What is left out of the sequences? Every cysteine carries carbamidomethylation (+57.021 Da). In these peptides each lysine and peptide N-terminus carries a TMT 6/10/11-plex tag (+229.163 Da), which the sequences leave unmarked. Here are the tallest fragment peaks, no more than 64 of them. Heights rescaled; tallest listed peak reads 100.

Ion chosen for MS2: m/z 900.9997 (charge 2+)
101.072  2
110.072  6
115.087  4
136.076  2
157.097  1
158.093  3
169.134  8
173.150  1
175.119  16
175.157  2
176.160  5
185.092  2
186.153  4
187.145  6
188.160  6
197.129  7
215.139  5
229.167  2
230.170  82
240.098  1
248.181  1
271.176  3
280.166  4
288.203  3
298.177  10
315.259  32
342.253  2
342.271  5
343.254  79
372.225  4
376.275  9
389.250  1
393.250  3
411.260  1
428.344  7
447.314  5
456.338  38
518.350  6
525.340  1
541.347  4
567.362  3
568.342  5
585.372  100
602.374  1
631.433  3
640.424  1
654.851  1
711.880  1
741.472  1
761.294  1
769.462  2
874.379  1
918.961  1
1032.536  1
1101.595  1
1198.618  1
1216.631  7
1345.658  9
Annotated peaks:
y1 175.119
y2 288.203
y3 389.250
y5 585.372
y10 1032.536
y13 1345.658
b1 343.254
b2 456.338
b4 640.424
b5 769.462
b9 1101.595
b10 1216.631
y1-17 158.093
y2-17 271.176
y3-17 372.225
y5-18 567.362
y5-17 568.342
b10-18 1198.618
a1 315.259
a2 428.344
a5 741.472
int PS-28 157.097
int PV-28 169.134
int PS 185.092
int TL-28 187.145
int PV 197.129
int TL 215.139
int LPS-18 280.166
int LPS 298.177
int PVTL 411.260
intact tag 230.170
Ranked matches:
#1 LLPSEGTSSDPVTLR, 99%
Chemical formula: C75[13C]4H134N19[15N]O27; Calculated mass: 1799.9832 Da; Mass error: +0.9 ppm; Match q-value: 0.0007; From protein: E3 ubiquitin-protein ligase AMFR (Amfr, Q9R049); Residues: 611-625; Order not fixed by the main ion series: P3-S4, G6-S9, P11-V12

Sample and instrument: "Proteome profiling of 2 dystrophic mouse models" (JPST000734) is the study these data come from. Organism: Mus musculus. Recorded for this sample: strain: C57BL/6 background; material: tibialis anterior muscle; health: mixed: healthy and Duchenne muscular dystrophy models; time: 80 weeks of age; multiplexed genotypes: wild type, mdx, mdx52 (3 mice each); fraction: IEF fraction 35. Digestion of the proteins employed trypsin. These are HCD spectra acquired on Q Exactive.